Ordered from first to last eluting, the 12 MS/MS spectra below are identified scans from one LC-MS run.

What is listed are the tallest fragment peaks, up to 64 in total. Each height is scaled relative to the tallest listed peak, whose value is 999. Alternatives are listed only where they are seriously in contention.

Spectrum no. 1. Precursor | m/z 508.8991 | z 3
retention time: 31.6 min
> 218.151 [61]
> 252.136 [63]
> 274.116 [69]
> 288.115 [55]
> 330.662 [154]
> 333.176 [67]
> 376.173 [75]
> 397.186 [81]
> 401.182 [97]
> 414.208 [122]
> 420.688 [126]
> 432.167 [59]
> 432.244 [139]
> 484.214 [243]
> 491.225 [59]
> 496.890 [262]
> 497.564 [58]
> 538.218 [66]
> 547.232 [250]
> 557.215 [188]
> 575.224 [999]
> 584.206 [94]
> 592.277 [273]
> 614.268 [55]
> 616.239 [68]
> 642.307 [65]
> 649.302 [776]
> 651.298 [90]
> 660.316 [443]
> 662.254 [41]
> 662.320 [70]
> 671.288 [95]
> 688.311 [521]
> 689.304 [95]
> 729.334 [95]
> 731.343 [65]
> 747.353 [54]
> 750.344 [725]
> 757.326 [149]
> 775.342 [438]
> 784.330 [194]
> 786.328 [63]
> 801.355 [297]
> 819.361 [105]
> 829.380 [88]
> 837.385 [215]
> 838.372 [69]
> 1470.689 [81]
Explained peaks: 218.151: y2 +AK | 333.176: y3 +D | 432.244: y4 +V | 592.277: y5 +C[Carbamidomethyl] | 649.302: y6 +G | 750.344: y7 +T | 837.385: y8 +S | 575.224: b4 | 288.115: b4++ | 688.311: b5 +L | 775.342: b6 +S | 547.232: b9++ +TGC[Carbamidomethyl] | 819.361: y8-H2O | 397.186: b3-H2O | 557.215: b4-H2O | 671.288: b5-NH3 | 757.326: b6-H2O | 538.218: b9-H2O++ | 660.316: a5
Rank 1: EREC[Carbamidomethyl]LSTGC[Carbamidomethyl]VDAK
Probability: 0.99
Modified residues: carbamidomethylation on C4 and carbamidomethylation on C9; Elemental formula: C59H101N19O24S2; Theoretical neutral mass: 1523.6708 Da; Precursor neutral mass: 1523.675 Da; Order taken from the database: E1-C4, A12-K13

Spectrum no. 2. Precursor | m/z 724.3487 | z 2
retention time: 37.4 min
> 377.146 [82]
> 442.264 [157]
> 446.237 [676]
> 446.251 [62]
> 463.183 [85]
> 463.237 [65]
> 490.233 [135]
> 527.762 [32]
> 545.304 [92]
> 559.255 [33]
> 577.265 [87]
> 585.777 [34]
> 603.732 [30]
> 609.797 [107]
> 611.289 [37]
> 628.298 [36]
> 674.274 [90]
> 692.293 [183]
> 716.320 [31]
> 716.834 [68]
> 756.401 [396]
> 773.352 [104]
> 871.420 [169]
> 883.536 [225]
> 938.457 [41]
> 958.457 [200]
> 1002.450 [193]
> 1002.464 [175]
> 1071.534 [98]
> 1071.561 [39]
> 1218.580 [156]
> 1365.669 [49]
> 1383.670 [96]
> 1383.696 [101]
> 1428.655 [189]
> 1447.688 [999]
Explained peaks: 446.237: y4 | 545.304: y5 +V | 756.401: y7 +PN | 871.420: y8 +D | 958.457: y9 +S | 1071.534: y10 +L | 1218.580: y11 +M[Oxidation] | 609.797: y11++ | 377.146: b3 +TQM[Oxidation] | 490.233: b4 +L | 577.265: b5 +S | 692.293: b6 +D | 1002.450: b9 +PNV | 527.762: y10-NH3++ | 559.255: b5-H2O | 628.298: b6-CH4SO | 674.274: b6-H2O | 938.457: b9-CH4SO | 1447.688: precursor | 463.183: internal-M[Oxidation]LSD
Rank 1: TQM[Oxidation]LSDPNVPSSR
Probability: 0.99
Modified residues: oxidation on M3; Elemental formula: C58H98N18O23S; Theoretical neutral mass: 1446.6773 Da; Precursor neutral mass: 1446.683 Da; Order taken from the database: T1-Q2, P7-N8, P10-R13

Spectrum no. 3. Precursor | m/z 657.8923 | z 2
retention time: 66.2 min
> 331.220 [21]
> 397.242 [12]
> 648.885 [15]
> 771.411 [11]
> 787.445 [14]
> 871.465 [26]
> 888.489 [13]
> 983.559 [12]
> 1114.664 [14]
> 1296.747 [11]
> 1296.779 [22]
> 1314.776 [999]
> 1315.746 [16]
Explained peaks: 331.220: y2 +RR | 787.445: y6 | 888.489: y7 +T | 1114.664: y9 +LI | 871.465: y7-NH3 | 983.559: y8-H2O | 648.885: precursor-H2O++ | 1314.776: precursor
Rank 1: ISLITLEVDRR
Probability: 0.90
Modified residues: none; Elemental formula: C57H103N17O18; Theoretical neutral mass: 1313.7667 Da; Precursor neutral mass: 1313.770 Da; Order taken from the database: I1-S2, L6-D9

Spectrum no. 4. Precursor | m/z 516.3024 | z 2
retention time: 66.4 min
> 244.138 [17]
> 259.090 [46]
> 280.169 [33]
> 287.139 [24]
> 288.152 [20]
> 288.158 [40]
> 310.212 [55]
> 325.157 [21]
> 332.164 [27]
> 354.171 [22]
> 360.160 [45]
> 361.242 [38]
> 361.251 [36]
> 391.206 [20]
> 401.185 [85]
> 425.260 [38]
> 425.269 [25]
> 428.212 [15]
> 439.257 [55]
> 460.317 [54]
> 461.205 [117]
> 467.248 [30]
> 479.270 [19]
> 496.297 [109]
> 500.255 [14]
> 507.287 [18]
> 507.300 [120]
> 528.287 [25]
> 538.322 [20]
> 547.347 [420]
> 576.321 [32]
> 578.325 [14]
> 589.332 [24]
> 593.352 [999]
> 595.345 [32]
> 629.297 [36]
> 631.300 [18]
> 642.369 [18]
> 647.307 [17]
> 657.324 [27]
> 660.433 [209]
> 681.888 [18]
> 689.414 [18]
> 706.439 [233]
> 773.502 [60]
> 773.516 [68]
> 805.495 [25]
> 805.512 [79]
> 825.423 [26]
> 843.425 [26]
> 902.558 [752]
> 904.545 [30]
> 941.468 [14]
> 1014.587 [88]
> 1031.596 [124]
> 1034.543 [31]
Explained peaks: 361.242: y3 +LTK | 460.317: y4 +V | 547.347: y5 +S | 660.433: y6 +I | 773.516: y7 +L | 902.558: y8 +E | 259.090: b2 +EE | 354.171: b3-H2O | 467.248: b4-H2O | 507.300: precursor-H2O++ | 1031.596: precursor
Rank 1: EELISVLTK
Probability: 0.99
Modified residues: none; Elemental formula: C46H82N10O16; Theoretical neutral mass: 1030.5910 Da; Precursor neutral mass: 1030.590 Da; Order taken from the database: L7-K9
Probable second peptide in the scan: SVTMVEPVLPAHLR, 3+, precursor 516.96. Ions: 288.158: b3 | 425.260: y3 | 593.352: y5 | 647.307: b6 | 706.439: y6 | 805.512: y7

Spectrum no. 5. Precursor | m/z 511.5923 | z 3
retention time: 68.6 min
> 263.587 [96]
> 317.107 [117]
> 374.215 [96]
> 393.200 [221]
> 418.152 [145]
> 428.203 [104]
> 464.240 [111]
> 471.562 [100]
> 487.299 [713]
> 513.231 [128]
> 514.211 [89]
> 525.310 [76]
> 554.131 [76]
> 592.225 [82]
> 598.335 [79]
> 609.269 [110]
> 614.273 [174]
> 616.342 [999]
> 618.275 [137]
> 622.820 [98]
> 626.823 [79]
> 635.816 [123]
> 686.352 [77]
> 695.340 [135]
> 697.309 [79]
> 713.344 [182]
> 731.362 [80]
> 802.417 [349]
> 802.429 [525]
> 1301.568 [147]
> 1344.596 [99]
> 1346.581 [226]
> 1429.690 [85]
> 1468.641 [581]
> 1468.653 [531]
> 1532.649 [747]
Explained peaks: 374.215: y3 +AQR | 487.299: y4 +I | 616.342: y5 +E | 802.417: y6 +W | 618.275: b6 | 731.362: b7 +L | 598.335: y5-H2O | 393.200: y6-NH3++ | 713.344: b7-H2O | 317.107: internal-SND
Rank 1: TVSNDTLWEIAQR
Probability: 0.90
Modified residues: none; Elemental formula: C66H105N19O23; Theoretical neutral mass: 1531.7631 Da; Precursor neutral mass: 1531.755 Da; Order taken from the database: T1-T6, A11-R13

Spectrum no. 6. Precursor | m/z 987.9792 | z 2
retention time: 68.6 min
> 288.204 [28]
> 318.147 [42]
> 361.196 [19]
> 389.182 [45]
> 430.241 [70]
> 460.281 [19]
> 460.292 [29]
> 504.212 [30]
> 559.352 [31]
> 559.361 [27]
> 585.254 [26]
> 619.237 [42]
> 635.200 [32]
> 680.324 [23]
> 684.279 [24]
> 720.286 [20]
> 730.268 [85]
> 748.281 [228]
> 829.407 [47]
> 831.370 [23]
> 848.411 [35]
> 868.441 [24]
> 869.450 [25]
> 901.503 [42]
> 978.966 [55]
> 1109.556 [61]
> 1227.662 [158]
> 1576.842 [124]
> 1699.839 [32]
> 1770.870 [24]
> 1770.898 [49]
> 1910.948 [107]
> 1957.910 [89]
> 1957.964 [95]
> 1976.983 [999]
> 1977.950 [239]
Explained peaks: 288.204: y2 +LR | 460.292: y4 +TA | 559.352: y5 +V | 901.503: y8 +DNI | 1227.662: y12 | 829.407: y16++ | 1770.898: y17 +I | 318.147: b3 +GM[Oxidation]I | 389.182: b4 +A | 504.212: b5 +D | 619.237: b6 +D | 748.281: b7 +E | 684.279: b7-CH4SO | 730.268: b7-H2O | 720.286: a7 | 978.966: precursor-H2O++
Rank 1: GM[Oxidation]IADDEPASADNIVTALR
Probability: 0.99
Modified residues: oxidation on M2; Elemental formula: C81H135N23O32S; Theoretical neutral mass: 1973.9364 Da; Precursor neutral mass: 1973.944 Da; Order taken from the database: G1-M2, P8-A11, D12-I14, T16-A17, L18-R19

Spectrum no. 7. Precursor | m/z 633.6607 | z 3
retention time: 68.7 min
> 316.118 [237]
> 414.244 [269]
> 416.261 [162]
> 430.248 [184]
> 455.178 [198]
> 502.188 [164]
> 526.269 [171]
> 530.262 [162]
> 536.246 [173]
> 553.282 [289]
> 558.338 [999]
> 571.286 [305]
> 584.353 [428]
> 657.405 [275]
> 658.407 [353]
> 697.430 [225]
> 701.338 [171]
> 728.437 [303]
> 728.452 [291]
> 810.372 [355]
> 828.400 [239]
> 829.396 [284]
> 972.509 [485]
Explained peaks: 416.261: y3 +LQR | 558.338: y5 +AA | 657.405: y6 +V | 728.437: y7 +A | 972.509: y9 +DE | 571.286: b6 | 828.400: b8 +EQ | 553.282: b6-H2O | 810.372: b8-H2O
Rank 1: QAQGSVEQVDEAVAALQR
Probability: 0.90
Modified residues: none; Elemental formula: C78H131N25O30; Theoretical neutral mass: 1897.9494 Da; Precursor neutral mass: 1897.960 Da; Order taken from the database: Q1-V6, E7-Q8, D10-E11, L16-R18

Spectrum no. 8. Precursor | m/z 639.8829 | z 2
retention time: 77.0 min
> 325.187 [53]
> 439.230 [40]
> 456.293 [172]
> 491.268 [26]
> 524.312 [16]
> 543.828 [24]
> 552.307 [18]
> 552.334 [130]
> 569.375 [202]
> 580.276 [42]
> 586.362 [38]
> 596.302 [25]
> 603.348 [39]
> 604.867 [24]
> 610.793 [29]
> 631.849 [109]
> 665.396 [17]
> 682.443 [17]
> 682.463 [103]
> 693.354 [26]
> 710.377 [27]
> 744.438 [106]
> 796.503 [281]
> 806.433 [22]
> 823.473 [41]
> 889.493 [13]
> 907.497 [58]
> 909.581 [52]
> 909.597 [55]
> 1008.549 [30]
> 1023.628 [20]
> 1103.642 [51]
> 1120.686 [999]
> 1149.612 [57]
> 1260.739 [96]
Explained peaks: 456.293: y4 | 569.375: y5 +L | 682.463: y6 +I | 796.503: y7 +N | 909.581: y8 +L | 1023.628: y9 +N | 1120.686: y10 +P | 710.377: b7 | 823.473: b8 +L | 1103.642: y10-NH3 | 552.334: y10-NH3++ | 580.276: b6-NH3 | 693.354: b7-NH3 | 806.433: b8-NH3 | 325.187: internal-PNL | 439.230: internal-PNLN | 665.396: internal-PNLNIL
Rank 1: ASPNLNILPALR
Probability: 0.99
Modified residues: none; Elemental formula: C57H99N17O16; Theoretical neutral mass: 1277.7456 Da; Precursor neutral mass: 1277.751 Da; Order taken from the database: A1-S2, P9-R12

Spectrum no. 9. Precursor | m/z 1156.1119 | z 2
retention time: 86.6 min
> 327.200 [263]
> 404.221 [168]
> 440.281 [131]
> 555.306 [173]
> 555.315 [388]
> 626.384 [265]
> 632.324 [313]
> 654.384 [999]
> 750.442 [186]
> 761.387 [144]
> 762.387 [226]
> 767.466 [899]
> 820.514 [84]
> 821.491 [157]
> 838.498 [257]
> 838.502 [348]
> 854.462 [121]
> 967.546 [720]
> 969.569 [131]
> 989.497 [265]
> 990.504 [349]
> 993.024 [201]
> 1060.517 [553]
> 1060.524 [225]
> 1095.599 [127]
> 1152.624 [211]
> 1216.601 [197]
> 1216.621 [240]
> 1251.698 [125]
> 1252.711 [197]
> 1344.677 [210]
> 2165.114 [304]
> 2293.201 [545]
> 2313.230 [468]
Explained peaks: 632.324: y6 | 989.497: y9 +TQQ | 1060.524: y10 +A | 1216.621: y12 +GV | 1344.677: y13 +Q | 993.024: y19++ | 327.200: b3 +NLV | 440.281: b4 +L | 555.315: b5 +D | 654.384: b6 +V | 767.466: b7 +L | 838.502: b8 +A | 967.546: b9 +E | 1095.599: b10 +Q | 1152.624: b11 +G | 1251.698: b12 +V | 2165.114: b21 | 750.442: b7-NH3 | 626.384: a6
Rank 1: NLVLDVLAEQGVATQQEVDAAK
Probability: 0.99
Modified residues: none; Elemental formula: C99H167N27O36; Theoretical neutral mass: 2310.2067 Da; Precursor neutral mass: 2310.209 Da; Order taken from the database: N1-V3, T14-Q16, E17-A21

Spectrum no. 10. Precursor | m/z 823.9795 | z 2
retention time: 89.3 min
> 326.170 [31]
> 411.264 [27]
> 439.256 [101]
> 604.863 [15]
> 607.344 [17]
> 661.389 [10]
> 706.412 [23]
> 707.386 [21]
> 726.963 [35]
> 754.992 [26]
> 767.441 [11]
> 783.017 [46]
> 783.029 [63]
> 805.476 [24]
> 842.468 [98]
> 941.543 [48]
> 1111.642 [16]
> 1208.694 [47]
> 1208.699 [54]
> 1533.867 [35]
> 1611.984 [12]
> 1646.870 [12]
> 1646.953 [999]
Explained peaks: 842.468: y7 | 941.543: y8 +V | 1111.642: y10 +AV | 1208.699: y11 +P | 604.863: y11++ | 661.389: y12++ +L | 1533.867: y14 +PD | 767.441: y14++ | 326.170: b3 +LPD | 439.256: b4 +L | 607.344: b6 +PA | 706.412: b7 +V | 805.476: b8 +V | 1646.953: precursor
Rank 1: LPDLPAVVPSQLLER
Probability: 0.99
Modified residues: none; Elemental formula: C75H127N19O22; Theoretical neutral mass: 1645.9403 Da; Precursor neutral mass: 1645.944 Da; Order taken from the database: P2-D3, P9-R15

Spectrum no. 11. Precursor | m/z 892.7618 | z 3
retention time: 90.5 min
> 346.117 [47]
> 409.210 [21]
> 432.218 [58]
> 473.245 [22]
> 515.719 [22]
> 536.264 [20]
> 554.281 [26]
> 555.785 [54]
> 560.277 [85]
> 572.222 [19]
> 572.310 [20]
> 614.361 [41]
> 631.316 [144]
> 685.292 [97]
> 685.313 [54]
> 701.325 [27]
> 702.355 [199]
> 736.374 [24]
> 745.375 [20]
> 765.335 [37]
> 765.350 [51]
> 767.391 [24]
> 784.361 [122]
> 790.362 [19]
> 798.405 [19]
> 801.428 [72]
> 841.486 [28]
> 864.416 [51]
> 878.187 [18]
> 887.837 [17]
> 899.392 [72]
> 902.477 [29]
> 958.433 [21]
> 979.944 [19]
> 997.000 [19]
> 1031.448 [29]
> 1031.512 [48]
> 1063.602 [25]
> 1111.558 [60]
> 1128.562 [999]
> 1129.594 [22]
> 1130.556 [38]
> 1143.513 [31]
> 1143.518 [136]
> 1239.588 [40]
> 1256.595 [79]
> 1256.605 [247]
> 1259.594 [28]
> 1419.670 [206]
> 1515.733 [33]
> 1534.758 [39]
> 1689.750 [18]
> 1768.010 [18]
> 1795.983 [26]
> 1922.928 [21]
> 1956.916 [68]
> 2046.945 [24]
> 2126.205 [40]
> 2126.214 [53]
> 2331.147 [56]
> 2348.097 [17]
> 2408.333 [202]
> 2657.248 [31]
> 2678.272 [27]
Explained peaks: 432.218: y3 +QER | 560.277: y4 +Q | 631.316: y5 +A | 702.355: y6 +A | 801.428: y7 +V | 902.477: y8 +T | 1031.512: y9 +E | 1128.562: y10 +P | 767.391: y13++ +IYE | 2331.147: y20 | 346.117: b3 +GQC[Carbamidomethyl] | 572.222: b5 +PE | 685.292: b6 +I | 784.361: b7 +V | 899.392: b8 +D | 1143.518: b10 +ML | 1256.605: b11 +I | 1419.670: b12 +Y | 685.313: y6-NH3 | 1111.558: y10-NH3 | 555.785: y10-H2O++ | 1515.733: y13-H2O | 1239.588: b11-NH3 | 1956.916: b17-H2O | 473.245: internal-DMLI | 554.281: internal-PEIVD
Rank 1: GQC[Carbamidomethyl]PEIVDMLIYEPETVAAQQER
Probability: 0.99
Modified residues: carbamidomethylation on C3; Elemental formula: C114H182N30O40S2; Theoretical neutral mass: 2675.2571 Da; Precursor neutral mass: 2675.264 Da; Order taken from the database: G1-C3, P4-E5, M9-L10, Q21-R23

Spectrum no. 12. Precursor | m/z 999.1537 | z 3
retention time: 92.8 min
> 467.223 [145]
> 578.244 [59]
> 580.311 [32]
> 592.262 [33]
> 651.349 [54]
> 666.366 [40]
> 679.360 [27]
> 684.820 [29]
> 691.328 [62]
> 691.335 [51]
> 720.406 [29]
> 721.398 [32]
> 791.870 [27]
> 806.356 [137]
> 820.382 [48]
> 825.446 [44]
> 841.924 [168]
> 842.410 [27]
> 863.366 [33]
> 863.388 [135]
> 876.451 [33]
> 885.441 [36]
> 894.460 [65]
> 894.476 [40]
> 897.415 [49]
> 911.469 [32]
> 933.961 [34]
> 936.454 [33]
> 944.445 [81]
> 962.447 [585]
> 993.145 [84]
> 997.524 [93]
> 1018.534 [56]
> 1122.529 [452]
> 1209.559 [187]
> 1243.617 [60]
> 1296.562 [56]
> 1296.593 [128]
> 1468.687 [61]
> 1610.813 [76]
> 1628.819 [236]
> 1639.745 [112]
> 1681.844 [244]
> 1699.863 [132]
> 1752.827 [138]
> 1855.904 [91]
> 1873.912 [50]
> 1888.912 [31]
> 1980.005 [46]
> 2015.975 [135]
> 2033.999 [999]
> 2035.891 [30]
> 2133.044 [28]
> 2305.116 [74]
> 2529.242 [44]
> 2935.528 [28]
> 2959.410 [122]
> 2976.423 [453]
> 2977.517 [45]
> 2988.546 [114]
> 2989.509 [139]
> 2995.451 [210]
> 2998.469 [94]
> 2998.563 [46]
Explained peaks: 467.223: y3 +YER | 580.311: y4 +I | 651.349: y5 +A | 897.415: y7 +DM | 1122.529: y9 +PQ | 1209.559: y10 +S | 1296.593: y11 +S | 1468.687: y13 +TA | 791.870: y14++ +N | 1639.745: y15 +G | 820.382: y15++ | 1752.827: y16 +L | 2033.999: y19 +PAL | 2133.044: y20 +V | 2305.116: y22 +DG | 578.244: b5 | 691.328: b6 +L | 806.356: b7 +D | 863.388: b8 +G | 962.447: b9 +V | 1243.617: b12 +PAL | 1628.819: b16 | 1699.863: b17 +A | 1873.912: b19 +SS | 2529.242: b25 | 2015.975: y19-H2O | 944.445: b9-H2O | 1610.813: b16-H2O | 1681.844: b17-H2O | 1855.904: b19-H2O | 993.145: precursor-H2O+++ | 2995.451: precursor
Rank 1: VDSFELDGVPALLGNTASSPQDMAIYER
Probability: 0.99
Modified residues: none; Elemental formula: C130H203N33O46S; Theoretical neutral mass: 2994.4281 Da; Precursor neutral mass: 2994.439 Da; Order taken from the database: V1-E5, P10-L12, P20-Q21, D22-M23, Y26-R28

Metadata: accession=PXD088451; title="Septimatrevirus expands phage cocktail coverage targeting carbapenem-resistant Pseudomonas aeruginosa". Enzyme used for proteolysis: trypsin. The instrument in this experiment was timsTOF HT.